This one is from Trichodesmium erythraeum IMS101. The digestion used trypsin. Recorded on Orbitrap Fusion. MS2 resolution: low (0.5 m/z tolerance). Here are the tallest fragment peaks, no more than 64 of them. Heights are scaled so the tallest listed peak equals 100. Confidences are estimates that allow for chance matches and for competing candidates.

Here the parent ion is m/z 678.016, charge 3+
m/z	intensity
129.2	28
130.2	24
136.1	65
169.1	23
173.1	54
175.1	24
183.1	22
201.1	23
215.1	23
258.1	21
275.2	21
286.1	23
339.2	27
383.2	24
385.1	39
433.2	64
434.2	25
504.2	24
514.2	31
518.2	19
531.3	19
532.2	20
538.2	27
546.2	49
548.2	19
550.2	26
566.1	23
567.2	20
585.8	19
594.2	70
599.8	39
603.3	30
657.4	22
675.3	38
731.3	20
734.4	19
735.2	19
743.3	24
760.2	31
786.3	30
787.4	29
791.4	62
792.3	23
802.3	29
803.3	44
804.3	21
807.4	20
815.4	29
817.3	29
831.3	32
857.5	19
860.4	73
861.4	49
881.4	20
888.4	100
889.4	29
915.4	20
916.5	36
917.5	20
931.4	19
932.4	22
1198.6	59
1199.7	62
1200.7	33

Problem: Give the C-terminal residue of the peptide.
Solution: Lysine, written K.

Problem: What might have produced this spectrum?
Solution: TALPATDFNNALQEISAQK
How sure: 99%

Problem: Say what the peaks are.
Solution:
173.1: b2+
258.1: a3+ or y2-NH3+
275.2: y2+
286.1: b3+
383.2: b4+
433.2: y4+
434.2: y4+ 13C
514.2: b10-H2O++
546.2: y5+
657.4: y6-H2O+
675.3: y6+
786.3: y7-NH3+
791.4: b15-H2O++
803.3: y7+
804.3: y7+ 13C
817.3: b8+
916.5: y8+
917.5: y8+ 13C
931.4: b9+

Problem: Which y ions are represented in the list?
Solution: y2, y4, y5, y6, y7 and y8.

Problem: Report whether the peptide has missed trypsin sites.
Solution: The peptide contains none.